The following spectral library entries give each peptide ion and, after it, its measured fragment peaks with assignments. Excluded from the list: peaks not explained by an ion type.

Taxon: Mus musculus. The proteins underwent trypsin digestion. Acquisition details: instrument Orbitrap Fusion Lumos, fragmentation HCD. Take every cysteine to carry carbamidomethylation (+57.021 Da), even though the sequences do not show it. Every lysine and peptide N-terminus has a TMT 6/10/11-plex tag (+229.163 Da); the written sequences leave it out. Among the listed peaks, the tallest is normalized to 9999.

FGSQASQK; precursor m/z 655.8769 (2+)
230.170[9999](whole tag) 349.244[1589](a(1)) 376.276[2664](y(1)) 377.239[2367](b(1)) 434.260[1204](b(2))
493.297[610](a(3)) 504.335[1411](y(2)) 521.293[1371](b(3)) 591.367[2823](y(3)) 621.356[1299](a(4))
646.873[831](prec-H2O++) 647.365[1445](prec-NH3++) 649.351[2838](b(4)) 662.403[2513](y(4)) 692.394[698](a(5))
720.388[2376](b(5)) 790.462[546](y(5)) 807.420[1592](b(6)) 877.494[1203](y(6)) 934.515[4021](y(7))
935.478[2030](b(7))
P(correct): 99%